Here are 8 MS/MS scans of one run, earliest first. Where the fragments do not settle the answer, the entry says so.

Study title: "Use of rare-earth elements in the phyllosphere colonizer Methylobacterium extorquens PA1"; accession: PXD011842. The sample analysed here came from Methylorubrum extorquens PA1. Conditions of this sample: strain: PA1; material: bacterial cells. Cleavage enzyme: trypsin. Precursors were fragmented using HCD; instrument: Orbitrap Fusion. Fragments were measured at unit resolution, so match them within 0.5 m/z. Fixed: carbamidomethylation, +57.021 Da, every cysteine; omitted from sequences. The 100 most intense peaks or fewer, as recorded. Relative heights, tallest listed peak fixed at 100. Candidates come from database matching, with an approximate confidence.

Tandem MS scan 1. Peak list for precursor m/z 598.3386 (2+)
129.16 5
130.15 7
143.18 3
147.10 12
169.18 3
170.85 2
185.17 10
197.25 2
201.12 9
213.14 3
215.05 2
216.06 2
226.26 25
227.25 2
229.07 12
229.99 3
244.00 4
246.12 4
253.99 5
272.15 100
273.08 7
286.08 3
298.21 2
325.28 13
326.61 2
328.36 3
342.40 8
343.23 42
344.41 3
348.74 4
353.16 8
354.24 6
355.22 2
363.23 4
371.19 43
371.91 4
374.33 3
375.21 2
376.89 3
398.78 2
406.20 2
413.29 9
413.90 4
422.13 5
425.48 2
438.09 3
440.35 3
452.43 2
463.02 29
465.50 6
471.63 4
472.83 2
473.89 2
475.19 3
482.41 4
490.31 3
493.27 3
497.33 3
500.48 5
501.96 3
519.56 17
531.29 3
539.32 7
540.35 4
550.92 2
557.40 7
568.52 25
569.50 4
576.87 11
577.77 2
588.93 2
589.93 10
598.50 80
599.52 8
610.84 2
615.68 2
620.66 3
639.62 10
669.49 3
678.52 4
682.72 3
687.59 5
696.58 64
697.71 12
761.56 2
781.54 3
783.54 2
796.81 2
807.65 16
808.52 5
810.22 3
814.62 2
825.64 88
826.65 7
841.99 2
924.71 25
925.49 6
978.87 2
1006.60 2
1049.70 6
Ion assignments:
y1 147.10
y4 471.63
y5 568.52
y6 639.62
y7 696.58
y8 825.64
y8++ 413.29
y9 924.71
y9++ 463.02
y10++ 519.56
b2 272.15
b3 371.19
b4 500.48
b5 557.40
b10 1049.70
y3-H2O 325.28
y8-H2O 807.65
b3-H2O 353.16
b4-H2O 482.41
b5-H2O 539.32
y3 or a3 343.23
y5 M+1 569.50
y7 M+1 697.71
y8 M+1 826.65
Potential peptides:
1) [+43.0058]-DLVEGAPKPVK: toss-up

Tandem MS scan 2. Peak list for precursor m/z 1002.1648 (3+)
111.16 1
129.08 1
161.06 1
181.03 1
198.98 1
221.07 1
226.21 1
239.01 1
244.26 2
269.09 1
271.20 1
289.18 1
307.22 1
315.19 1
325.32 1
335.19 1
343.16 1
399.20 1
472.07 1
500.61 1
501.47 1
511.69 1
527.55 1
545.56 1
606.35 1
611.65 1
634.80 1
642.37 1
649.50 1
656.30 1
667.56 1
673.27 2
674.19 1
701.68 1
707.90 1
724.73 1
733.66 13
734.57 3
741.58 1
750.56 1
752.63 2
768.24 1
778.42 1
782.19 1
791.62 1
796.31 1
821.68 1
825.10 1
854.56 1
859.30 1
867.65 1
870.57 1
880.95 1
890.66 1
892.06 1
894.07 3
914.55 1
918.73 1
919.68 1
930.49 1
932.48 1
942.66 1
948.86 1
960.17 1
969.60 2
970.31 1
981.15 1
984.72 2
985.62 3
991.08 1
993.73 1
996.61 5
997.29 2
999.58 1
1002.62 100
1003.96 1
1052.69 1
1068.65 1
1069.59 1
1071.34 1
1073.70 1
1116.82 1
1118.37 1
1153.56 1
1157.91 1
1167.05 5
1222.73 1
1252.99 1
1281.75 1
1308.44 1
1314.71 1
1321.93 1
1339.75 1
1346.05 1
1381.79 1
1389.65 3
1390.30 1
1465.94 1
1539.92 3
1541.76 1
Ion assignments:
y2 244.26
y3 315.19
y4 501.47
y14 1465.94
y14++ 733.66
y18++ 918.73
y22++ 1118.37
y23++ 1167.05
y25+++ 854.56
y27++ 1389.65
b5 545.56
b6 673.27
b10 1068.65
b15 1539.92
b25++ 1252.99
y1-H2O 129.08
y2-H2O 226.21
y23-H2O++ 1157.91
b7-H2O 752.63
precursor-H2O+++ 996.61
b6 M+1 674.19
b10 M+1 1069.59
Potential peptides:
1) KVTDTQPGQLTGPTN[+0.9840]GPNGPRADAEWAPK: very likely
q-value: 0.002

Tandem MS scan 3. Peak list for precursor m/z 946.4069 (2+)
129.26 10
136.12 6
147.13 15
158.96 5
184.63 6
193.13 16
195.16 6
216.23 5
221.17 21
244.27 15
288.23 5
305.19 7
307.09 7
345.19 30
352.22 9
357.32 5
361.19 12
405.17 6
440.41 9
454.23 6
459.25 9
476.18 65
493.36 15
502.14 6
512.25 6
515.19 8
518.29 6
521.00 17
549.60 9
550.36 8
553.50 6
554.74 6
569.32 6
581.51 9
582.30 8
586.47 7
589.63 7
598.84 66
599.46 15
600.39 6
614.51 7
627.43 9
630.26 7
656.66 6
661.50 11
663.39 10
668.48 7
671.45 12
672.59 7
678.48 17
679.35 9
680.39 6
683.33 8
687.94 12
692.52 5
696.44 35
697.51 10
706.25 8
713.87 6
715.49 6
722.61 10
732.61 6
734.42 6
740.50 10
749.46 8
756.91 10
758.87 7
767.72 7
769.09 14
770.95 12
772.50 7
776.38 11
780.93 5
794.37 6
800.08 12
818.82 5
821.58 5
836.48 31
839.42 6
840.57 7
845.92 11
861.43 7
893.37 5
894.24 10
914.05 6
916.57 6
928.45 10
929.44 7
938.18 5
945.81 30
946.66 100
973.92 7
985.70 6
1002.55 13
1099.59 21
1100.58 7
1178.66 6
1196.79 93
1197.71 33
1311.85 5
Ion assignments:
y1 147.13
y3 305.19
y6 663.39
y9 1002.55
y10 1099.59
y11 1196.79
y11++ 598.84
y13++ 713.87
y14++ 770.95
y15++ 836.48
b2 221.17
b3 352.22
b6 696.44
y1-H2O 129.26
y2-H2O 216.23
y3-NH3 288.23
y11-H2O 1178.66
a2 193.13
y7 or b7-NH3 776.38
immonium Y 136.12
b6 M+1 697.51
y10 M+1 1100.58
y11 M+1 1197.71
Potential peptides:
1) GYMNN[+0.9840]DPPPELNDEASK: toss-up
2) GYMN[+0.9840]NDPPPELNDEASK: toss-up

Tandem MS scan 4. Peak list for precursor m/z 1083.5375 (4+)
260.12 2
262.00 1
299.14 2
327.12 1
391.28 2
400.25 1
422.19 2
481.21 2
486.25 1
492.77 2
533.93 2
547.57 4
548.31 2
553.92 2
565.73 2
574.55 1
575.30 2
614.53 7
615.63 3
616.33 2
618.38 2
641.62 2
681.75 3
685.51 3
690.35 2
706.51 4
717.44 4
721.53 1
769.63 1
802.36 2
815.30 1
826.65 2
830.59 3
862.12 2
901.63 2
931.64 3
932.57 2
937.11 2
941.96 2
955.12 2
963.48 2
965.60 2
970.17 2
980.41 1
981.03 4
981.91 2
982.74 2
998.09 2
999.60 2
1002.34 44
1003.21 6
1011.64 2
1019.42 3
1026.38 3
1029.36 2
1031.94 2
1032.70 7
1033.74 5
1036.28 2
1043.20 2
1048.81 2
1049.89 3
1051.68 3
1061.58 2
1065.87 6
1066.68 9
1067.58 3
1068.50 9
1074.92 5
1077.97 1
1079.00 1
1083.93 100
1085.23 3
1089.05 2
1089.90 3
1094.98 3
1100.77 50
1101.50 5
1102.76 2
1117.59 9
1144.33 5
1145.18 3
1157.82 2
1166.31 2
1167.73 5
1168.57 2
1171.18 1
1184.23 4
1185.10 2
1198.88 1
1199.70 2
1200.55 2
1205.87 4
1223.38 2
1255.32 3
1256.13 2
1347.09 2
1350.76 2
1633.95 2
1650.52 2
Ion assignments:
y9 1066.68
y19++ 1065.87
y31+++ 1144.33
y32+++ 1167.73
b4 481.21
b5 618.38
b6 717.44
b7 830.59
b8 901.63
b9 1032.70
b20++ 1101.50
y6-H2O 721.53
b9 M+1 1033.74
y9 M+1 1067.58
Potential peptides:
1) YYPGHVIAMPPPLSDGQLTYPKNDKGEPVVPETADQYSR at M+1: likely
2) YYPGHVIAMPPPLSDGQLTYPKN[+0.9840]DKGEPVVPETADQYSR: long shot

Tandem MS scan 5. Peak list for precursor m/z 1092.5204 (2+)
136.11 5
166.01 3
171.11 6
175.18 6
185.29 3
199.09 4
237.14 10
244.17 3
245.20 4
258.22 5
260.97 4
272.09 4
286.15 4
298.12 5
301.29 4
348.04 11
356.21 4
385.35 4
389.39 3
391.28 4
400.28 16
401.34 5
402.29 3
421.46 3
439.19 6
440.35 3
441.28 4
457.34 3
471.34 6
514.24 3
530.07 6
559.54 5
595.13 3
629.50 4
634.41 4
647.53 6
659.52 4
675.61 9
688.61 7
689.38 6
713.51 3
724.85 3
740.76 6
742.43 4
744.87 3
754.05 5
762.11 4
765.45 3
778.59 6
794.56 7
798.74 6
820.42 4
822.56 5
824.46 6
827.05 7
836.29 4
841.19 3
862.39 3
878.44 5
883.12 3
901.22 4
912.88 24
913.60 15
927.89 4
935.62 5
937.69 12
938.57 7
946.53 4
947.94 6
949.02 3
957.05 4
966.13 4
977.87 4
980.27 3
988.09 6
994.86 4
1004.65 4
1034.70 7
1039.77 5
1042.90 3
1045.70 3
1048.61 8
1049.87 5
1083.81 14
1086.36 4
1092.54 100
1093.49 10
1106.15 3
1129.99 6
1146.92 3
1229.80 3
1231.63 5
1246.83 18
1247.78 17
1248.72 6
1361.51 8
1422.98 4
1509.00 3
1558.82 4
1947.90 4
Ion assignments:
y1 175.18
y7 559.54
y8 688.61
y14 1246.83
y15 1361.51
y16 1509.00
y21++ 1042.90
b2 237.14
b3 400.28
b4 471.34
b6 675.61
b7 822.56
b8 937.69
b9 1034.70
y3-NH3 286.15
y4-H2O 356.21
a6 647.53
a7 794.56
immonium Y 136.11
b3 M+1 401.34
b8 M+1 938.57
y14 M+1 1247.78
Potential peptides:
1) VHYAGFFDPGFGLSEAGGAGAR at M+1: near certain
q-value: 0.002

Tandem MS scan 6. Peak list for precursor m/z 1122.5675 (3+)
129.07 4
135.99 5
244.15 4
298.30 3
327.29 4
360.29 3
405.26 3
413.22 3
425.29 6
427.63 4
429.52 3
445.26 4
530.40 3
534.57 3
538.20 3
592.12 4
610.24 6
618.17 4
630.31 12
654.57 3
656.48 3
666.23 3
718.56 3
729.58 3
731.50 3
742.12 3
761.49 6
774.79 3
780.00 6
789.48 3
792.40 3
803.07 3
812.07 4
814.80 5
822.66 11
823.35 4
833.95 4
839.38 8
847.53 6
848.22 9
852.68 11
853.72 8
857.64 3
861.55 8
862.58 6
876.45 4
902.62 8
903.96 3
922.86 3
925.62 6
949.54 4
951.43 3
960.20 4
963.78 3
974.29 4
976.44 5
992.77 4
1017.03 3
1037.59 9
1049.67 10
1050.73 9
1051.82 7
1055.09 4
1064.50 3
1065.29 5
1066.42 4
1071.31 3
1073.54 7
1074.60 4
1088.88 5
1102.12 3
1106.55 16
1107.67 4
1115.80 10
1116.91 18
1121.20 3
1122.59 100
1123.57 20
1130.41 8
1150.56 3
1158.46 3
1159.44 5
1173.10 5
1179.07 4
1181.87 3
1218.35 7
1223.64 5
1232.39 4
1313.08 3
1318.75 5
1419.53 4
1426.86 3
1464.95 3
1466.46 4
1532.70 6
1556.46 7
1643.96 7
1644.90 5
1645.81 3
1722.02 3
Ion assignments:
y6 630.31
y7 731.50
y9 902.62
y10 1049.67
y11 1106.55
y13 1318.75
y16 1643.96
y16++ 822.66
y20++ 992.77
y23++ 1158.46
y28++ 1419.53
b3 298.30
b4 413.22
b16++ 812.07
b17 1722.02
b17++ 861.55
b21++ 1073.54
b22++ 1130.41
b24++ 1232.39
b16-H2O++ 803.07
b17-H2O++ 852.68
immonium Y 135.99
y11 M+1 1107.67
y16 M+1 1644.90
Potential peptides:
1) ALIDDTGKHVPYAGPSVPVEVLGFNGTPDAGDR at M+1: near certain
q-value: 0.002

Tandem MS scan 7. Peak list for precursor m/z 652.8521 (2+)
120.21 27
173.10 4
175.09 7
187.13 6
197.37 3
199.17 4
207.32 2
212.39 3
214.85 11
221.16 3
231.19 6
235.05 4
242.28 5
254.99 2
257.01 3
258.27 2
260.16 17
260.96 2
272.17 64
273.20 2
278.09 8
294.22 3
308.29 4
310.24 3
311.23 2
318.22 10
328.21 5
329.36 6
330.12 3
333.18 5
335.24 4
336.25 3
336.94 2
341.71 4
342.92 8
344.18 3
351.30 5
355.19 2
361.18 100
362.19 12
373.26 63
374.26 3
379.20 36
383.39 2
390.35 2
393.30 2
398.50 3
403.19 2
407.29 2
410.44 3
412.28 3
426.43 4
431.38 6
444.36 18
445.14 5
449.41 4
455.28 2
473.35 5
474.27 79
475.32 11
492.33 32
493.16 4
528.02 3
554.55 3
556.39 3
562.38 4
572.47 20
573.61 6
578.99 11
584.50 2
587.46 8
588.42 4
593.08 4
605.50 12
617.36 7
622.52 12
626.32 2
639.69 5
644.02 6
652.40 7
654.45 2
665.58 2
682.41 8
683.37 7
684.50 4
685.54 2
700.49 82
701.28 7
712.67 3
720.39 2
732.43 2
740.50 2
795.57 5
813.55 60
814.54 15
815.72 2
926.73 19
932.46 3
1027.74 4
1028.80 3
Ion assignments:
y2 272.17
y3 373.26
y4 444.36
y5 572.47
y6 700.49
y7 813.55
y8 926.73
y9 1027.74
b3 379.20
b4 492.33
b5 605.50
y6-H2O 682.41
y7-H2O 795.57
y10-H2O++ 578.99
b2-H2O 260.16
b3-H2O 361.18
b4-H2O 474.27
b5-H2O 587.46
immonium F 120.21
b3-H2O M+1 362.19
y3 M+1 374.26
b4-H2O M+1 475.32
b4 M+1 493.16
y5 M+1 573.61
b5-H2O M+1 588.42
y7 M+1 814.54
Potential peptides:
1) [+43.0058]-SFTLIQQATPR: very likely
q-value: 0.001

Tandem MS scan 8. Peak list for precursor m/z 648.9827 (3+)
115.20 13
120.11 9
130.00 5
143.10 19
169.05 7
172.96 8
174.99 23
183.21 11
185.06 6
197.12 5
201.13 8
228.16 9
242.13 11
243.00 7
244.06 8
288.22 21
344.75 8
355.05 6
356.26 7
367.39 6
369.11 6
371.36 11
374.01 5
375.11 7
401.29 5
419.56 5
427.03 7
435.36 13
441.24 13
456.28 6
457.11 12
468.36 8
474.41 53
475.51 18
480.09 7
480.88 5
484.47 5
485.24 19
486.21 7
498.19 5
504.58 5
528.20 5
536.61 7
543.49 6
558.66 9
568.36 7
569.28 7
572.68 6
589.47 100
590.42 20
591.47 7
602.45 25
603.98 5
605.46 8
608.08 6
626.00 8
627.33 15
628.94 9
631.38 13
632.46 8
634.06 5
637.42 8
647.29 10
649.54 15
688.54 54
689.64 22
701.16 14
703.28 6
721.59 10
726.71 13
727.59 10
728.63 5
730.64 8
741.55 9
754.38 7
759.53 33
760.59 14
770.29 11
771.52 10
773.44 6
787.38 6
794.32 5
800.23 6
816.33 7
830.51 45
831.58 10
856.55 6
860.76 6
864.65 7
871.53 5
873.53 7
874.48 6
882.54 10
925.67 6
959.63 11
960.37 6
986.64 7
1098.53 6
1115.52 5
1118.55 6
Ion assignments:
y1 174.99
y2 288.22
y3 474.41
y4 589.47
y5 688.54
y5++ 344.75
y6 759.53
y7 830.51
y8 959.63
b3 242.13
b4 356.26
b5 485.24
b9 873.53
b10 986.64
b11 1115.52
b11++ 558.66
b5-NH3 468.36
b6-H2O 568.36
y6-H2O or b8-NH3 741.55
y3 M+1 475.51
b5 M+1 486.21
y4 M+1 590.42
y5 M+1 689.64
y6 M+1 760.59
y7 M+1 831.58
Potential peptides:
1) GALNETN[+0.9840]GDLEAAVDWLR: very likely
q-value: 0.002